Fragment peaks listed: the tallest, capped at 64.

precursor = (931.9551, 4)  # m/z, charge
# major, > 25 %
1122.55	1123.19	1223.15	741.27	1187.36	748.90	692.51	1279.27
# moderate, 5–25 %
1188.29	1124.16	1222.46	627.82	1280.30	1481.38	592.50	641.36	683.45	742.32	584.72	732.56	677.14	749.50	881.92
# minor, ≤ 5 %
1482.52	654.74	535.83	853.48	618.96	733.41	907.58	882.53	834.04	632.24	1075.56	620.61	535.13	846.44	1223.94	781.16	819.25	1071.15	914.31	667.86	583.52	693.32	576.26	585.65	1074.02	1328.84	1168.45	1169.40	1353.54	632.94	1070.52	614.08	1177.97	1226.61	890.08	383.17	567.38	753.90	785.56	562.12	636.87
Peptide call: LRS(ph)QSEC(cam)QVLAEPEGVVAADWDILMQPPPRPR [uncertain]; alternatively LRSQS(ph)EC(cam)QVLAEPEGVVAADWDILMQPPPRPR [uncertain]
Protein: Acrosomal protein KIAA1210 (Kiaa1210, E9Q0C6)
Residues: 754-785
Measured neutral mass: 3723.791 Da
Labelled peaks for the leading candidate:
| m/z | ion |
|---|---|
| 1122.55 | y20++ |
| 741.27 | b12++ or b13-H3PO4++ |
| 1187.36 | y21++ |
| 748.90 | y20+++ |
| 692.51 | b12-H3PO4++ |
| 1279.27 | y23++ |
| 1222.46 | y22++ |
| 627.82 | b11-H3PO4++ |
| 1481.38 | b12 |
| 592.50 | b10-H3PO4++ |
| 683.45 | b6-H3PO4 |
| 1482.52 | b12 isotope |
| 834.04 | b15-H3PO4++ |
| 1074.02 | y19++ |
| 1328.84 | y24++ |
| 1168.45 | b9 |
| 1070.52 | b9-H3PO4 |

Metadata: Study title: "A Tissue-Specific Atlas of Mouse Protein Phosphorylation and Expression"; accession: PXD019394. The sample was obtained from Mus musculus. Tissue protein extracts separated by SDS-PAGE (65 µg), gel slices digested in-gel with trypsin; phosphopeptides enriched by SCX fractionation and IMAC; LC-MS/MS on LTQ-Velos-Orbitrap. Recorded for this sample: run type: fraction series; material: testis; extract: phosphopeptides, SCX-IMAC enrichment; fraction: 10. Peptides were generated by digestion with trypsin. Fragmentation technique: CID. Low-resolution MS/MS; allow 0.5 m/z on fragment masses.